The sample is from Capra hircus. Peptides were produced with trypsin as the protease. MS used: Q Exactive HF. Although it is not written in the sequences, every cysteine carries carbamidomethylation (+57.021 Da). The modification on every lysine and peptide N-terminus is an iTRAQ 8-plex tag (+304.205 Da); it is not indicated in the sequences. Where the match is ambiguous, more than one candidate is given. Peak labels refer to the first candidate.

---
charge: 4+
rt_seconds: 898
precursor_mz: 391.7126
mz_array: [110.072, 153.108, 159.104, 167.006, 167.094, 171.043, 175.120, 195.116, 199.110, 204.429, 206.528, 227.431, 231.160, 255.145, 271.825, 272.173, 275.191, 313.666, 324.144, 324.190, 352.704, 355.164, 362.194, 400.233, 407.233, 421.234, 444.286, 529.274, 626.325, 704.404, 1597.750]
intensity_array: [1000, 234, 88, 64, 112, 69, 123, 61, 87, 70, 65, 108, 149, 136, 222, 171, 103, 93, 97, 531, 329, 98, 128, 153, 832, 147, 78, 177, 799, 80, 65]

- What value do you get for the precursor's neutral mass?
  Computed: 1562.821 Da. Method: (m/z − 1.00728) × 4.

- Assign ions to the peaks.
  imm. H at 110.072 | y(5) at 626.325 | b(3)++ at 324.190 | b(4)++ at 352.704 | y(4) at 529.274 | y(2) at 272.173 | y(3) at 400.233 | b(1)++ at 231.160 | b(5)++ at 421.234 | y(2)-NH3 at 255.145 | y(6)++ at 362.194 | y(1) at 175.120 | internal-PEQ at 355.164 | y(5)++ at 313.666 | b(4) at 704.404

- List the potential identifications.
  RAN(+0.98)GHPPEQPR
How sure: 98%
Alternative assignments: none close

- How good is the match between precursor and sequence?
  The m/z calculates to 391.7128, so the error is -0.5 ppm.

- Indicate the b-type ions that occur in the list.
  b1, b3, b4 and b5.

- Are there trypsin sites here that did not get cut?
  1: after R1.

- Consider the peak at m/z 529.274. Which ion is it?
  m/z 529.274, ion y(4), the last 4 residues (EQPR), charge 1+.